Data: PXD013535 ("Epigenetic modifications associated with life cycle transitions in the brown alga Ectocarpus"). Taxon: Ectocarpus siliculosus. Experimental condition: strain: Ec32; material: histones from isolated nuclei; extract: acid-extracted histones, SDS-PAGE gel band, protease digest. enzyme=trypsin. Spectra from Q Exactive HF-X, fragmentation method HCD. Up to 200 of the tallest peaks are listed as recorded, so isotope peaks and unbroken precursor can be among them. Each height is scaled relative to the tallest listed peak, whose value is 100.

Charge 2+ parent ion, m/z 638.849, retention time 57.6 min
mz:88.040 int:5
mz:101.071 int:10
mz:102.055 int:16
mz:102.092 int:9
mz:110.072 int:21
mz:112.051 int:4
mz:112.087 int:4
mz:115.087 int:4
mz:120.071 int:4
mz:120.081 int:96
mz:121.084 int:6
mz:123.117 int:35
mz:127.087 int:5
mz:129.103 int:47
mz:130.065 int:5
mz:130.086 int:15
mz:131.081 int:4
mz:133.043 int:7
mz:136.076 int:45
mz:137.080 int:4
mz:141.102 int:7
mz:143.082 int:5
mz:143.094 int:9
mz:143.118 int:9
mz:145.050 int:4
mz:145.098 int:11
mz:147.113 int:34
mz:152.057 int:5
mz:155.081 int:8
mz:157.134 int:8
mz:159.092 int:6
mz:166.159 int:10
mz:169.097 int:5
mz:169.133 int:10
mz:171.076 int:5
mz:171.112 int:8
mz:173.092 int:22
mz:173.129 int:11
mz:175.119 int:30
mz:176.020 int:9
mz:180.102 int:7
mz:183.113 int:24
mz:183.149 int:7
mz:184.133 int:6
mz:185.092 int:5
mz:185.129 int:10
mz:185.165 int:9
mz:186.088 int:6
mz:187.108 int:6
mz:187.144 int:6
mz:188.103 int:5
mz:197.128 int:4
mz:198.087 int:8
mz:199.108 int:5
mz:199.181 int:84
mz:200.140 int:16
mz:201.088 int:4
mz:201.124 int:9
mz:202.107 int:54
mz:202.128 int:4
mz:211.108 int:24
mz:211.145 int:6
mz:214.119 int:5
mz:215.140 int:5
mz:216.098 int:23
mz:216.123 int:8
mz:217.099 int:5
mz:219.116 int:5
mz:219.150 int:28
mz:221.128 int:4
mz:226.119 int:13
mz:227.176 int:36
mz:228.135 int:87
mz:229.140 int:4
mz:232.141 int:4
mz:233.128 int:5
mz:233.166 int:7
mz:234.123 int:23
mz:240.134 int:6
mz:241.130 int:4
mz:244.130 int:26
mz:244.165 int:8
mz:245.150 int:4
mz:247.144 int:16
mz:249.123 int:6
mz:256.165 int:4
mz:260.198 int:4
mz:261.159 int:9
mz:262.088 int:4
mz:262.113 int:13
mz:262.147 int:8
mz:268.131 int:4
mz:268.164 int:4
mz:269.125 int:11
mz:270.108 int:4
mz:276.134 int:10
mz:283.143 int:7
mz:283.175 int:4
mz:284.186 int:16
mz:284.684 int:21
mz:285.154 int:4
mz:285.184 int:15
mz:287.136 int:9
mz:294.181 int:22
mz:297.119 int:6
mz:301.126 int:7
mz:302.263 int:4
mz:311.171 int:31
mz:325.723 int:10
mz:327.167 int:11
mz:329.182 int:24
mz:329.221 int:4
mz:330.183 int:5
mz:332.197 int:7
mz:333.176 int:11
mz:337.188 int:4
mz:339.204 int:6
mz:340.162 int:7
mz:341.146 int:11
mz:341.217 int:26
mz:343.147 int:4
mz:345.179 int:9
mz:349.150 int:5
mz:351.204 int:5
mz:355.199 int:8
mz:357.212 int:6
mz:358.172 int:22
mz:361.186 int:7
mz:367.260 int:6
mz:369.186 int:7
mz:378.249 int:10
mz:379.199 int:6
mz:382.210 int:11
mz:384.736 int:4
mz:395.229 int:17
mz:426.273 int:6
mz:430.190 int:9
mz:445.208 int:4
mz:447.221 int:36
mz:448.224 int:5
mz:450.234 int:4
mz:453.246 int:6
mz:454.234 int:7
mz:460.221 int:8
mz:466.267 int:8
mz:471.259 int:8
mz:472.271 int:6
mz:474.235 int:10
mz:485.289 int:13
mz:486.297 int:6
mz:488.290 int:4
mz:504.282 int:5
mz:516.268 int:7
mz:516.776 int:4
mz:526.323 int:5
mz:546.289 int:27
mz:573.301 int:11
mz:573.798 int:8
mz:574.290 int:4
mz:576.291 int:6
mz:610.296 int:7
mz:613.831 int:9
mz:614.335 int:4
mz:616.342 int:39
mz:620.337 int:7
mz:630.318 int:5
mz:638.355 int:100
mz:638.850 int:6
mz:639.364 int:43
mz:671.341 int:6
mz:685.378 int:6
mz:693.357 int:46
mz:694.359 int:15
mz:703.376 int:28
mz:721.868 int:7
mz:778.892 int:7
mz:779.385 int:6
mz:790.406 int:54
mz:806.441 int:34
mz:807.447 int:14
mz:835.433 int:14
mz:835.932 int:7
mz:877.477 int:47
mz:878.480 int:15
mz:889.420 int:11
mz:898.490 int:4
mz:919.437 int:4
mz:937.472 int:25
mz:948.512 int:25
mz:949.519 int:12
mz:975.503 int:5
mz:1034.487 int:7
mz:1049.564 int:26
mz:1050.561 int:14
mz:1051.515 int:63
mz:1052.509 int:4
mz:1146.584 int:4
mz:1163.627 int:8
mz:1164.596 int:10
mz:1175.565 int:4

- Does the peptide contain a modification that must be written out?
  No reportable modification.

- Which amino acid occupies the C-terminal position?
  Lysine [K].

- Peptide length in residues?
  Residues: 12.

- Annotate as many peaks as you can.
  120.081 = F immonium, 228.135 = b2, 877.477 = y8, 129.103 = y1-H2O, 693.357 = y6, 447.221 = y4, 147.113 = y1, 806.441 = y7, 311.171 = b3-H2O, 546.289 = y5, 244.130 = y2-H2O, 1049.564 = y10, 948.512 = y9, 211.108 = b2-NH3, 329.182 = b3, 358.172 = internal-NTAA, 200.140 = a2, 694.359 = y6 isotope, 130.086 = y1-NH3, 878.480 = y8 isotope, 1050.561 = y10 isotope, 807.447 = y7 isotope, 949.519 = y9 isotope, 269.125 = internal-NTA-H2O, 333.176 = y3, 573.301 = y11-H2O++, 382.210 = b4-H2O, 287.136 = internal-NTA, 430.190 = y4-NH3, 471.259 = b5, 573.798 = y11-H2O++ isotope, 454.234 = b5-NH3, 332.197 = internal-AIF, 361.186 = internal-FVN, 453.246 = b5-H2O, 121.084 = F immonium isotope, 638.850 = precursor++, 357.212 = internal-TAAI, 448.224 = y4 isotope, 330.183 = b3 isotope, 88.040 = D immonium, 285.154 = internal-VNA, 256.165 = internal-AAI, 1146.584 = y11-NH3, 229.140 = b2 isotope

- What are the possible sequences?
  INTAAIFVNADK - 99%
Likely also present: IINFSSPSSLGR, 2+, precursor 639.35. Ions: 175.119 = y1, 227.176 = b2, 232.141 = y2, 341.217 = b3, 488.290 = b4, 616.342 = y6, 703.376 = y7, 790.406 = y8, 937.472 = y9, 1051.515 = y10, 1164.596 = y11